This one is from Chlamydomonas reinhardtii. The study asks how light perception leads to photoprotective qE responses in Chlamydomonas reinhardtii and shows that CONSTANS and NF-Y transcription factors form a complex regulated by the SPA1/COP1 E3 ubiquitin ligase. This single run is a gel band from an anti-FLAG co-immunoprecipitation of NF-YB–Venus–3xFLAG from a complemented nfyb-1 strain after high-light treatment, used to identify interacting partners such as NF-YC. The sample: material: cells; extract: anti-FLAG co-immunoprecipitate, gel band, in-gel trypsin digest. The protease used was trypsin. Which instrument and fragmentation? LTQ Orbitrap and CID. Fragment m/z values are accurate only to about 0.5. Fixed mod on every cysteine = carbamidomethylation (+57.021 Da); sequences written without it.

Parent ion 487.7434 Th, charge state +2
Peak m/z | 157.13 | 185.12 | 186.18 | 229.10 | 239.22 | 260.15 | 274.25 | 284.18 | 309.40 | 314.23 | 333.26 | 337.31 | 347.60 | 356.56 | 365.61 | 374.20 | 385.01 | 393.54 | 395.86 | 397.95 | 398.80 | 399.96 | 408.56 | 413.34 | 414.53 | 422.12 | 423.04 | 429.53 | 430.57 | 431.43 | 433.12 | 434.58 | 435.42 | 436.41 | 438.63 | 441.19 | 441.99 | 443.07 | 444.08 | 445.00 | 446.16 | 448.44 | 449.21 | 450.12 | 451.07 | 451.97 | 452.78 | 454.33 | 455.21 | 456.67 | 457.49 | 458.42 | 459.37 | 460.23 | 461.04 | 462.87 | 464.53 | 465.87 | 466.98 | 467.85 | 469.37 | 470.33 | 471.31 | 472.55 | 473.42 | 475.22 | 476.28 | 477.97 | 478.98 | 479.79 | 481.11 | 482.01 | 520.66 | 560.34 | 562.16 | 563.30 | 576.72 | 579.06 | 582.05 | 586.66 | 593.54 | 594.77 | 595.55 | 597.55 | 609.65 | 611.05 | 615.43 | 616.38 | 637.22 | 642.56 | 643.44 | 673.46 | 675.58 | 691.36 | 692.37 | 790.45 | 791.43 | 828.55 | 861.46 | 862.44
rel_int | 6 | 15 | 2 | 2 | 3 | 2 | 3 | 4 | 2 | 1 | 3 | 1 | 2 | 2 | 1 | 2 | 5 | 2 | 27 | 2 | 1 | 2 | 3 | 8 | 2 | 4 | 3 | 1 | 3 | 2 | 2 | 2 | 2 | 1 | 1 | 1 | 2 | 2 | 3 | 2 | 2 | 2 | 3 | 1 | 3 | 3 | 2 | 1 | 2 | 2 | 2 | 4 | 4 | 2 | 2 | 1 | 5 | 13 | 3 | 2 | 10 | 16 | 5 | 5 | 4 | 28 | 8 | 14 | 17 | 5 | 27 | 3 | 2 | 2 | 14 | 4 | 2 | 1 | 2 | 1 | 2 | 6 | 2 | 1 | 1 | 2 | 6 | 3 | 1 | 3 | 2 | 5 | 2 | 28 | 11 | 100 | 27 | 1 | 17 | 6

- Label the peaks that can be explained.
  {"333.26": "y3", "562.16": "y5", "691.36": "y6", "790.45": "y7", "395.86": "y7++", "861.46": "y8", "185.12": "b2", "284.18": "b3", "413.34": "b4", "157.13": "a2", "478.98": "p-H2O++", "414.53": "b4 isotope", "563.30": "y5 isotope", "692.37": "y6 isotope", "791.43": "y7 isotope", "862.44": "y8 isotope"}

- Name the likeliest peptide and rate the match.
  IAVENDGEK (prob. 99%)

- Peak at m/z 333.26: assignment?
  The ion y3 accounts for m/z 333.26: the last 3 residues (GEK), charge 1+.

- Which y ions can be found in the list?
  y3, y5, y6, y7 and y8.

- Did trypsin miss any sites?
  No, none.

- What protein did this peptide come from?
  rRNA 2'-O-methyltransferase fibrillarin (CHLRE_02g077300v5, A8IA86), residues 117 to 125.